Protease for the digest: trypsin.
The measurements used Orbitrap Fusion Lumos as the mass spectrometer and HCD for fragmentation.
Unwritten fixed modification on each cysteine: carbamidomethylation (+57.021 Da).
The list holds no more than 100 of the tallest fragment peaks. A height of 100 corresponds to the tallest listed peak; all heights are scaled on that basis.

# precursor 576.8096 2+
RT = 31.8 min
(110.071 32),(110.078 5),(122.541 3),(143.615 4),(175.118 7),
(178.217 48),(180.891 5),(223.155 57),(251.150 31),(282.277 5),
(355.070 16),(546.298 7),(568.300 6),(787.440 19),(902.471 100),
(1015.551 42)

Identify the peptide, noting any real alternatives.
HIDQLK[GG]ER
Estimated confidence: 99%

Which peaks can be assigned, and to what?
110.07 (Imm-H) | 175.12 (y1) | 223.16 (a2) | 251.15 (b2) | 546.30 (y3) | 568.30 (parent-NH3 2+) | 787.44 (y5) | 902.47 (y6) | 1015.55 (y7)

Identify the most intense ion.
The ion y6 gives the peak at m/z 902.471; it corresponds to the last 6 residues (DQLKER), charge 1+.

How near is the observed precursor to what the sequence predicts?
The deviation from the calculated m/z of 576.8096 is -0.1 ppm.

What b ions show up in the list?
b2.

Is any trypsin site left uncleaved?
No site was missed.